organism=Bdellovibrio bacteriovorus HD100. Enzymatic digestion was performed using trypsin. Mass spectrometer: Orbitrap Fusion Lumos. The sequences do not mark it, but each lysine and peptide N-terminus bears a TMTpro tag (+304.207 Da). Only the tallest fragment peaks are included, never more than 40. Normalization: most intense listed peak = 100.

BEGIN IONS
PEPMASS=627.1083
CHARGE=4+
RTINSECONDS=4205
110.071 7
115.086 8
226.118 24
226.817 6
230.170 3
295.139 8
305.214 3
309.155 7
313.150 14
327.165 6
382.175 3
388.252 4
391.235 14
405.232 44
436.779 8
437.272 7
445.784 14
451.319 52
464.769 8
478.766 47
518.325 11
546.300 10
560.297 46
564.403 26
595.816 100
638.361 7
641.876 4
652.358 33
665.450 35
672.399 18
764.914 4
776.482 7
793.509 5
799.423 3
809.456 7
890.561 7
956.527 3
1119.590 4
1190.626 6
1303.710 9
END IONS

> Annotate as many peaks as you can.
595.816 b8²⁺, 451.319 y1, 478.766 b6²⁺, 560.297 b7²⁺, 405.232 b5²⁺, 665.450 y3, 652.358 b9²⁺, 564.403 y2, 226.118 int. PQ, 672.399 b4, 313.150 int. PQS, 445.784 y5²⁺, 518.325 b2, 1303.710 b9, 295.139 int. PQS-H2O, 436.779 y5-H2O²⁺, 437.272 y5-NH3²⁺, 809.456 b5, 309.155 int. PQT-H2O, 110.071 Imm-H, 776.482 y4-NH3, 890.561 y5, 327.165 int. PQT, 1190.626 b8, 793.509 y4, 764.914 b11²⁺, 388.252 y4-H2O²⁺, 1119.590 b7, 799.423 b12-H2O²⁺, 956.527 b6, 382.175 int. FYA, 305.214 cleaved tag

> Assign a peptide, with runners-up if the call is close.
VNPGHFYALPQSPQTLK
Estimated probability: 0.99
Competing matches: n/a

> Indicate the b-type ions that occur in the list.
b2, b4, b5, b6, b7, b8, b9 and b11.

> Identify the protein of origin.
Aspartate--tRNA(Asp/Asn) ligase (aspS, Q6MI59), residues 227 to 243.

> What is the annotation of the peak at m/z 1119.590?
The peak at m/z 1119.590 comes from b7, that is, the first 7 residues (VNPGHFY), charge 1+.